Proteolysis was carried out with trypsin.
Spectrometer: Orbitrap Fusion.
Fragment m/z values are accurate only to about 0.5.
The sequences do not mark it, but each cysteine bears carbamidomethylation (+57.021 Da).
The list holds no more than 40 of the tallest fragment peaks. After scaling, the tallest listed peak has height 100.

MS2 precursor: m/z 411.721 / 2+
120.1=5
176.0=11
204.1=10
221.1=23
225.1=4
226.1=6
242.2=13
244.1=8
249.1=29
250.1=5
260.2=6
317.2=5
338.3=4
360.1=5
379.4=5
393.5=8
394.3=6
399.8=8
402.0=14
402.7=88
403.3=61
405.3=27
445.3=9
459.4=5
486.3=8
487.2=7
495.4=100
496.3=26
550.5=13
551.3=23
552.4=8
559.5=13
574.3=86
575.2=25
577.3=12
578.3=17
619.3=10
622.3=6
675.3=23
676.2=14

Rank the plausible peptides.
1) FTEQIGK - firm

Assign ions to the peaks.
204.1 y(2), 317.2 y(3), 445.3 y(4), 574.3 y(5), 675.3 y(6), 338.3 y(6)^2, 249.1 b(2), 619.3 b(5), 360.1 b(3)-H2O, 221.1 a(2), 402.7 precursor-H2O^2, 575.2 y(5) isotope

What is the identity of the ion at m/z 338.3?
m/z 338.3 is assigned as y(6)^2, that is, the last 6 residues (TEQIGK), charge 2+.

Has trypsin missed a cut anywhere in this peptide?
Missed cleavages: none.

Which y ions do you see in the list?
y2, y3, y4, y5 and y6.

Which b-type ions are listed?
b2 and b5.